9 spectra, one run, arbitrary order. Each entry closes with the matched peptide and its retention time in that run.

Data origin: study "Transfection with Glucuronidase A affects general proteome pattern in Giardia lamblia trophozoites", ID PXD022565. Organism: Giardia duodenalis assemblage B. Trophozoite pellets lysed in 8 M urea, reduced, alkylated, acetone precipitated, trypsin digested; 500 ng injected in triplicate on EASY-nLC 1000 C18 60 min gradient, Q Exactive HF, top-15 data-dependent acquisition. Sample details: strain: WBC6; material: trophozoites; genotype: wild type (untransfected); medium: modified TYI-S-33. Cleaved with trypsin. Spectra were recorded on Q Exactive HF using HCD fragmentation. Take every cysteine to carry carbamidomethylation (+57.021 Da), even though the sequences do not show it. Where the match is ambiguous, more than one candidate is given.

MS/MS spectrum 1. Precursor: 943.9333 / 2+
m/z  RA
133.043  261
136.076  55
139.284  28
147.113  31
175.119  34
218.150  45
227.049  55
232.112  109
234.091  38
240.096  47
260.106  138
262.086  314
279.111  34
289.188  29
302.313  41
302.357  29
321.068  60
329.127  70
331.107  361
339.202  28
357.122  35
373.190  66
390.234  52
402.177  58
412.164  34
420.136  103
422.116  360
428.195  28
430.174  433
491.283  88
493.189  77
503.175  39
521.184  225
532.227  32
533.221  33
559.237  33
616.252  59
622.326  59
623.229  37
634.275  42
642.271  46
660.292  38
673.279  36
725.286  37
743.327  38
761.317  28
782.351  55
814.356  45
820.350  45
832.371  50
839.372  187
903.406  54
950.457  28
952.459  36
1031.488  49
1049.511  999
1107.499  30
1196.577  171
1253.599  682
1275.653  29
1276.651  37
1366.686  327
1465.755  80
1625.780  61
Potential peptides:
- TCCVIGFPLGCMTTAAK (prob. 0.99)
Interpreted peaks: y1 = 147.11, y2 = 218.15, y3 = 289.19, y4 = 390.23, y5 = 491.28, y6 = 622.33, y7 = 782.35, y8 = 839.37, y9 = 952.46, y10 = 1049.51, y11 = 1196.58, y12 = 1253.60, y13 = 1366.69, y14 = 1465.76, y15 = 1625.78, b2 = 262.09, b3 = 422.12, b4 = 521.18, b5 = 634.28, b4-18 = 503.18, b5-18 = 616.25, b6-18 = 673.28, b7-18 = 820.35, a2 = 234.09, a4 = 493.19, int(CV-28) = 232.11, int(CV) = 260.11, int(CC) = 321.07, int(CVI) = 373.19, int(CCV) = 420.14, int(PLGC) = 428.20, int(CCVI) = 533.22, int(PLGCM) = 559.24, imm(C(cam)) = 133.04
RT (min): 47.1

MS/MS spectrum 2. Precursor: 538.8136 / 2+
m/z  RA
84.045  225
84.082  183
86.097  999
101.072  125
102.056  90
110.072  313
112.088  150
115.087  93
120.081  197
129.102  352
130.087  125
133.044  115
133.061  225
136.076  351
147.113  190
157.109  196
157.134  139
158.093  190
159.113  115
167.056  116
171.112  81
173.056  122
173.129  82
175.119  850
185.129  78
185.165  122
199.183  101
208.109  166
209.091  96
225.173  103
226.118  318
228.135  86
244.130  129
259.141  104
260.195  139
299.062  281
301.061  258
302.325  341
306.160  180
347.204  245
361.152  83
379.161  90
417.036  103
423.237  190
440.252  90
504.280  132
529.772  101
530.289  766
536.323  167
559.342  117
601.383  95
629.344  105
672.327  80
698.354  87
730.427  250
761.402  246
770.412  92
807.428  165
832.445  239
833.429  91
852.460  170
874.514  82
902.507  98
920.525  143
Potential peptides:
- RIFLAEATR (prob. 0.99)
Interpreted peaks: y1 = 175.12, y3 = 347.20, y7 = 807.43, y8 = 920.53, b5 = 601.38, b6 = 730.43, b8 = 902.51, y1-18 = 157.11, y1-17 = 158.09, y2-17 = 259.14, a8 = 874.51, imm(E-18) = 84.05, imm(L/I) = 86.10, imm(E) = 102.06, imm(R-17) = 112.09, imm(F) = 120.08
Another precursor seems to contribute: GSVASDAEVLK (2+), giving y1 = 147.11, b3 = 244.13, y2 = 260.20, y5 = 559.34, y7 = 761.40, y8 = 832.45
RT (min): 24.6

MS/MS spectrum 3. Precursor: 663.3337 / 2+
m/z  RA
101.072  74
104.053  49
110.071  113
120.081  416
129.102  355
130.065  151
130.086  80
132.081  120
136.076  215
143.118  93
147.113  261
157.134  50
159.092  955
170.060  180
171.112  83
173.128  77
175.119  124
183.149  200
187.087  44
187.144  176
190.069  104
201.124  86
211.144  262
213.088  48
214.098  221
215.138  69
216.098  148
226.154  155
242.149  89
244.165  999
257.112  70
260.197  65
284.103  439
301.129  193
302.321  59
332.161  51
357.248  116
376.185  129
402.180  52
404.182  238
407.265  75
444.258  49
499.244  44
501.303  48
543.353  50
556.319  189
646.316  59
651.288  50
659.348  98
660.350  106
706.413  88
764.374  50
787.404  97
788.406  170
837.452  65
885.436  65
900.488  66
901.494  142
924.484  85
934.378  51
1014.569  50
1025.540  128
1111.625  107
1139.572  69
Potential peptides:
- WNTSMYSVIPK (prob. 0.99)
Interpreted peaks: y1 = 147.11, y2 = 244.17, y3 = 357.25, y5 = 543.35, y6 = 706.41, y7 = 837.45, y8 = 924.48, y9 = 1025.54, y10 = 1139.57, b2 = 301.13, b3 = 402.18, y1-18 = 129.10, y1-17 = 130.09, y2-18 = 226.15, b2-17 = 284.10, int(IP-28) = 183.15, int(IP) = 211.14, int(NT) = 216.10, imm(M) = 104.05, imm(Y) = 136.08, imm(W) = 159.09
RT (min): 40.2

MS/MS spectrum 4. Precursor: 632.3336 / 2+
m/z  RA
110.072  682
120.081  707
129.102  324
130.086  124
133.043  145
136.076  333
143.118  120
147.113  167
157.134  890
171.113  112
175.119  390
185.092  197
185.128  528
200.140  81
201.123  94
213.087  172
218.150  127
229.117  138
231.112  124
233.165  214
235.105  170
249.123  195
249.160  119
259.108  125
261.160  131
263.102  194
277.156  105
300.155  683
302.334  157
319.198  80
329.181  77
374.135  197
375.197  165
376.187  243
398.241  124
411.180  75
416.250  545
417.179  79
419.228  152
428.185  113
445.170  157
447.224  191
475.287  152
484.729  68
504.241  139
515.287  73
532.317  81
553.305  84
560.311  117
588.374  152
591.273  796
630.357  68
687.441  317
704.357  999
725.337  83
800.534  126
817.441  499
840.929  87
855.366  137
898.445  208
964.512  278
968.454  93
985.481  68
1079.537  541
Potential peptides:
- ALDFLLSEAER (prob. 0.99)
Interpreted peaks: y1 = 175.12, y3 = 375.20, y4 = 504.24, y5 = 591.27, y6 = 704.36, y7 = 817.44, y8 = 964.51, y9 = 1079.54, b2 = 185.13, b3 = 300.16, b4 = 447.22, b5 = 560.31, a2 = 157.13, a4 = 419.23, a5 = 532.32, int(LS) = 201.12, int(LD) = 229.12, int(FL-28) = 233.17, int(DF-28) = 235.11, int(FL) = 261.16, int(DF) = 263.10, int(LDF) = 376.19, imm(F) = 120.08
RT (min): 44.7

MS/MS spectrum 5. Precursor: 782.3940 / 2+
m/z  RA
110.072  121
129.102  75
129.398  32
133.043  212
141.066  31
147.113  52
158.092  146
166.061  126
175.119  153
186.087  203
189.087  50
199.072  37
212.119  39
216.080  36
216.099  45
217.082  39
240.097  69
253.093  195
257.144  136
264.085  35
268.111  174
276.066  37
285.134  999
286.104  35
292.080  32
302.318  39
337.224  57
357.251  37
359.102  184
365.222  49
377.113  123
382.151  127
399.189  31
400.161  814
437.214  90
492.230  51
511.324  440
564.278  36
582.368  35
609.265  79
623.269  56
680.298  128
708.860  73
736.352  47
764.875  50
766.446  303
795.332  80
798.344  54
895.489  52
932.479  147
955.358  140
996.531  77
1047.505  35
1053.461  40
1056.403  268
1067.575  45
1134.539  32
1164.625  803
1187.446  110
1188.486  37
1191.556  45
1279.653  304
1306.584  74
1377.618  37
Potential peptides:
- FHDPATEPSAPGPIK (prob. 0.99)
Interpreted peaks: y1 = 147.11, y3 = 357.25, y5 = 511.32, y8 = 766.45, y9 = 895.49, y10 = 996.53, y11 = 1067.58, y12 = 1164.63, y13 = 1279.65, y14^2+ = 708.86, b2 = 285.13, b3 = 400.16, b7 = 798.34, b10 = 1053.46, y1-18 = 129.10, b3-18 = 382.15, int(HD) = 253.09, int(PATE) = 399.19, imm(H) = 110.07
Another precursor seems to contribute: NAADGSDPVLMESEK (2+), giving b2 = 186.09, y4 = 492.23, y5 = 623.27, y6 = 736.35, y8 = 932.48, y9 = 1047.51, y10 = 1134.54, y11 = 1191.56, y12 = 1306.58, y13 = 1377.62
RT (min): 25.4

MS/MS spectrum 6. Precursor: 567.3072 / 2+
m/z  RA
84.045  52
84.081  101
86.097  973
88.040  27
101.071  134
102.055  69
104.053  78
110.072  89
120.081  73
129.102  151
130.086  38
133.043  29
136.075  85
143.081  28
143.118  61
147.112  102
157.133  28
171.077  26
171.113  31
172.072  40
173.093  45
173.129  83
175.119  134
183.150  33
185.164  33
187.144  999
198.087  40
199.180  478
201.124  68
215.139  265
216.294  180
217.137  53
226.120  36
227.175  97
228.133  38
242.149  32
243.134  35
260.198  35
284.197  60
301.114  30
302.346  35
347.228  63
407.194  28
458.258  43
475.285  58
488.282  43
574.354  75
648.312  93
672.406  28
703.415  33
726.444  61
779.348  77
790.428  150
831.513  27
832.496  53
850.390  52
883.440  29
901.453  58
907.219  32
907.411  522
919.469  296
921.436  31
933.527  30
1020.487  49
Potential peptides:
- TLESEVQSLK (prob. 0.99)
Interpreted peaks: y1 = 147.11, y2 = 260.20, y3 = 347.23, y4 = 475.29, y5 = 574.35, y7 = 790.43, y8 = 919.47, b2 = 215.14, y1-18 = 129.10, y1-17 = 130.09, y4-17 = 458.26, y8-18 = 901.45, a2 = 187.14, int(SL-28) = 173.13, int(SL) = 201.12, int(VQ) = 228.13, int(LE) = 243.13, imm(E-18) = 84.05, imm(K-17) = 84.08, imm(L/I) = 86.10, imm(Q) = 101.07, imm(E) = 102.06
RT (min): 31.8

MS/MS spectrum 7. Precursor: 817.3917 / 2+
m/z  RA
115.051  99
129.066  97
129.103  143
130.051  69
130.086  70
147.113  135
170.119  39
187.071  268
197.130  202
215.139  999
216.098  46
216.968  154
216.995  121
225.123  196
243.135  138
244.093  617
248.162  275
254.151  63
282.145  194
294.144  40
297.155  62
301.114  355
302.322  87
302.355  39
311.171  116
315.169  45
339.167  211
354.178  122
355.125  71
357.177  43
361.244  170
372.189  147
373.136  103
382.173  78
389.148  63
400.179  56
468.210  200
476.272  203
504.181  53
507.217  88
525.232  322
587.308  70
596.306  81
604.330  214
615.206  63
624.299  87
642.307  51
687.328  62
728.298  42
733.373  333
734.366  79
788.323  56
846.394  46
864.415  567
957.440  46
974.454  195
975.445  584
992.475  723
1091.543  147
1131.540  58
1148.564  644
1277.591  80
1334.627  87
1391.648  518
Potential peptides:
- EIGGEGVQMEQDLTK (prob. 0.99)
Interpreted peaks: y1 = 147.11, y2 = 248.16, y3 = 361.24, y4 = 476.27, y5 = 604.33, y6 = 733.37, y7 = 864.42, y8 = 992.48, y9 = 1091.54, y10 = 1148.56, y12 = 1334.63, y13 = 1391.65, b2 = 243.14, b4 = 357.18, b7 = 642.31, y1-18 = 129.10, y1-17 = 130.09, y5-17 = 587.31, y8-18 = 974.45, y8-17 = 975.45, y10-17 = 1131.54, y13-18^2+ = 687.33, b2-18 = 225.12, b3-18 = 282.15, b4-18 = 339.17, b5-18 = 468.21, b6-18 = 525.23, b7-18 = 624.30, a2 = 215.14, int(GG) = 115.05, int(GE) = 187.07, int(QD-28) = 216.10, int(QD) = 244.09, int(GGEG) = 301.11, int(EQD-18) = 355.13, int(EQD) = 373.14, int(QME) = 389.15
RT (min): 33.0

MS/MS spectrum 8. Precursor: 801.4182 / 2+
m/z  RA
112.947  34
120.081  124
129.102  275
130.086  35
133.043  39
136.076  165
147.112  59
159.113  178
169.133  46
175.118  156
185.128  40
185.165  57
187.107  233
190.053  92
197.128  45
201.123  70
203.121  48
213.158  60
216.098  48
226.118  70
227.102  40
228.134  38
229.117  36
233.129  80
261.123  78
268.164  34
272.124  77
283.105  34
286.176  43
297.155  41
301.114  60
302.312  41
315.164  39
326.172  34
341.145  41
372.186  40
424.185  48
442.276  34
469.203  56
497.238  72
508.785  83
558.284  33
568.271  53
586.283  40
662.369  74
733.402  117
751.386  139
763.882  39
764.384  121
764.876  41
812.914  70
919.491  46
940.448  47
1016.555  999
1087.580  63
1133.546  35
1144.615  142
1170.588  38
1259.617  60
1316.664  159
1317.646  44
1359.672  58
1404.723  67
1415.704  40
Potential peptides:
- SVVGDGAPSVAGMLVSR (prob. 0.99)
Interpreted peaks: y1 = 175.12, y6 = 662.37, y7 = 733.40, y9 = 919.49, y10 = 1016.56, y10^2+ = 508.79, y11 = 1087.58, y12 = 1144.62, y14 = 1316.66, b2 = 187.11, b3 = 286.18, b7 = 586.28, b3-18 = 268.16, b6-18 = 497.24, b7-18 = 568.27, a2 = 159.11, a7 = 558.28, int(LV-28) = 185.17, int(LV) = 213.16, int(GAP) = 226.12, int(VAG) = 228.13, int(VGD) = 272.12, int(GDGA) = 301.11, int(SVAG) = 315.16, int(DGAP) = 341.15
RT (min): 41.6

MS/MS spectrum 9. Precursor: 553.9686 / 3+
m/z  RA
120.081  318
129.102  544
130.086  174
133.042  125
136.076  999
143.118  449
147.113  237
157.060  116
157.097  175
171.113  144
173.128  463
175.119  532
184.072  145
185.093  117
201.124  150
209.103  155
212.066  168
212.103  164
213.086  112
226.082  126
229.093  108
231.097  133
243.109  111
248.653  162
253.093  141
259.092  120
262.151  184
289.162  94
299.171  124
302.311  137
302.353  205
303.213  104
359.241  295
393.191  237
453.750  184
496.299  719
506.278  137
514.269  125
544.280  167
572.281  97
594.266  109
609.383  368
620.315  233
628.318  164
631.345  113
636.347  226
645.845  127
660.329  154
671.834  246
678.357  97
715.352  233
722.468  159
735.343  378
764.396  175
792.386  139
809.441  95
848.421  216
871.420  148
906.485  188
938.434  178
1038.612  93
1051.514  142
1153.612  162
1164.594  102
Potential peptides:
- GIQAHDGSTALIHAIR (prob. 0.99)
Interpreted peaks: y1 = 175.12, y3 = 359.24, y4 = 496.30, y4^2+ = 248.65, y5 = 609.38, y6 = 722.47, y10 = 1038.61, y12^2+ = 645.85, b2 = 171.11, b3 = 299.17, b10 = 938.43, b11 = 1051.51, b12 = 1164.59, a2 = 143.12
RT (min): 28.6